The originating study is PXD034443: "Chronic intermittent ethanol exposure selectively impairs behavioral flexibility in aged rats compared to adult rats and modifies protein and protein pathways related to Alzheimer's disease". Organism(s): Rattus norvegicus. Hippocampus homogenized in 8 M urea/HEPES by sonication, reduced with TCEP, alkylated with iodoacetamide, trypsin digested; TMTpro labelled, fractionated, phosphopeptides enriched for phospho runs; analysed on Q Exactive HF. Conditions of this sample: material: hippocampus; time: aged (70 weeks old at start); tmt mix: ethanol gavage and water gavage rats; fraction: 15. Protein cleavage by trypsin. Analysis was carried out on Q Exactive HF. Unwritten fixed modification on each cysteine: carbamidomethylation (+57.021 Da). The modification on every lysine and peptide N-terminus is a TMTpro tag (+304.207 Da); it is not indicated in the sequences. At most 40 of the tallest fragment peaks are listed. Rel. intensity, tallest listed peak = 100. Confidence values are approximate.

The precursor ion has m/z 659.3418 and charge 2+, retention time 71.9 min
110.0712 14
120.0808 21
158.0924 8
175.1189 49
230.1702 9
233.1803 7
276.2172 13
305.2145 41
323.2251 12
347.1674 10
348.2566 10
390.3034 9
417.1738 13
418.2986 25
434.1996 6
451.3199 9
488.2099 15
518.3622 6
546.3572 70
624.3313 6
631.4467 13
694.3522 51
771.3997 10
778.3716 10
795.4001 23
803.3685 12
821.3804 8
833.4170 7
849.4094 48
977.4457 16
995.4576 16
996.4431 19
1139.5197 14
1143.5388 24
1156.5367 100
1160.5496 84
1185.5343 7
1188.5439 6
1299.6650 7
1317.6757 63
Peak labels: prec 1317.68, y6 694.35, y1 175.12, tag ion 305.21, y7 795.40, imm(F) 120.08, y4-17 417.17, b3 771.40, y3 347.17, y7-17 778.37, y1-17 158.09, y4 434.20, b2 624.33
Proposed sequence: W[Dioxidation]TFLSGDR [90%]
PTMs: dioxidation on W1
Formula: C53[13C]7H89N13[15N]2O18
Calculated mass: 1316.6686 Da
Backbone bonds with an ion: 6 of 7
Observed mass: 1316.669 Da
Residues whose order the peaks leave open: G6-D7